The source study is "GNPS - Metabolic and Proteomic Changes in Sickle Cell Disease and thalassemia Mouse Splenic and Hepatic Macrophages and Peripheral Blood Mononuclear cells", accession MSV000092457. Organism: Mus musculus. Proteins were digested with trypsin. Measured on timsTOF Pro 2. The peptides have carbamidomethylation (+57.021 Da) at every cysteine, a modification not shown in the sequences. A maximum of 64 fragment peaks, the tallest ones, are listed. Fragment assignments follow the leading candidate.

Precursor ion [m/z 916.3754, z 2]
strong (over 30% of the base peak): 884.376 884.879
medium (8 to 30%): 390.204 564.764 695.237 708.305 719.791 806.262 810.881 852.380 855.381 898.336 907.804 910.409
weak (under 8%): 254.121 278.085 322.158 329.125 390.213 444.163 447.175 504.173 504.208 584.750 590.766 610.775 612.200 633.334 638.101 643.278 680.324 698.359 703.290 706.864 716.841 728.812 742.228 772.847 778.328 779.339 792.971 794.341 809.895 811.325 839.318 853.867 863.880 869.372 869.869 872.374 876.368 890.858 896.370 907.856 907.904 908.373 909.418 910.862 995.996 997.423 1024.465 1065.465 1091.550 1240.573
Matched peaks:
y(3) 390.213
y(5) 633.334
y(7) 909.418
y(12)^2 728.812
b(6) 695.237
Best candidate: (-17.03)-QTYGDM(+15.99)EVEM(+15.99)KDTNR
Probability correct: 90%
Chemical formula: C73H114N20O31S2; Calculated monoisotopic mass: 1830.7400 Da; Mass error: -2.1 ppm; Cleavages seen: 5 of 14; Measured neutral mass: 1830.736 Da